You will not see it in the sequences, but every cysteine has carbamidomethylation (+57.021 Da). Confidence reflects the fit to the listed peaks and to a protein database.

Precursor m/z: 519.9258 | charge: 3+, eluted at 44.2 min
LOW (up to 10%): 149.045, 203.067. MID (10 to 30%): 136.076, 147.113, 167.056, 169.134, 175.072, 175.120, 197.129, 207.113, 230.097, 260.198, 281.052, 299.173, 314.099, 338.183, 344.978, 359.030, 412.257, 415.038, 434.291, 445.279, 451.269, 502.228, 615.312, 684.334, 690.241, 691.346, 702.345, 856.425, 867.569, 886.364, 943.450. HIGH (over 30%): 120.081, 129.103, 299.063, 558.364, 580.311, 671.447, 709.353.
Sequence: KN[Deamidated]NSGLSFEELYR
Confidence: weak, 60%
Other candidates: KNN[Deamidated]SGLSFEELYR, weak, 40%
Observed mass: 1556.756 Da
Peaks accounted for (top candidate): immonium F at 120.08; immonium Y at 136.08; y1 at 175.12; y2 at 338.18; y3 at 451.27; b5 at 502.23; y4 at 580.31; b6 at 615.31; b7-H2O at 684.33; y5-H2O at 691.35; b7 at 702.35; y5 at 709.35; y6 at 856.43; y7 at 943.45

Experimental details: The material is from Homo sapiens. The proteins underwent trypsin digestion. Dissociation method: HCD.